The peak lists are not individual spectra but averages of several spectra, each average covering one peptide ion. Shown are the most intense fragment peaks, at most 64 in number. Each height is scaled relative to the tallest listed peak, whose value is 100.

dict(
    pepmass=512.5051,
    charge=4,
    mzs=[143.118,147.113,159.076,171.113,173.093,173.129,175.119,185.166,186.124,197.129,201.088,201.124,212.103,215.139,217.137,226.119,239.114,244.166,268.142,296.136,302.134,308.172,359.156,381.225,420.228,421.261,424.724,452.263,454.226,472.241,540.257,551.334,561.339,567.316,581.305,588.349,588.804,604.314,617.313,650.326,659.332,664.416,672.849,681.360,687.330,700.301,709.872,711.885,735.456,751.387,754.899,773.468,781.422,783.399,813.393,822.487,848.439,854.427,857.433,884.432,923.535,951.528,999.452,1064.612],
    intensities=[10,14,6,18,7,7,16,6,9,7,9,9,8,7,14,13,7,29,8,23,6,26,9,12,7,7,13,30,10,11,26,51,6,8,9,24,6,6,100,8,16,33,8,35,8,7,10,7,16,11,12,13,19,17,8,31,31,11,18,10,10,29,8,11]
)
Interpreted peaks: 147.113 = y1 +K, 420.228 = y4 +AAM, 751.387 = y7 +TVM, 848.439 = y8 +P, 424.724 = y8^2, 659.332 = y18^3, 159.076 = a2
Putative peptide: AN[+0.9840]GLN[+0.9840]HYLADKPTVMAAMK (confidence 90%)
Elemental formula: C89H143N23O28S2
Calculated monoisotopic mass: 2045.9914 Da
Share of listed intensity explained: 10%
Bond coverage: 5 of 18
Order not fixed by the main ion series: N2-K11, T13-M15, A16-M18

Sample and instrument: Sample organism: Escherichia coli. MS/MS fragmentation: HCD.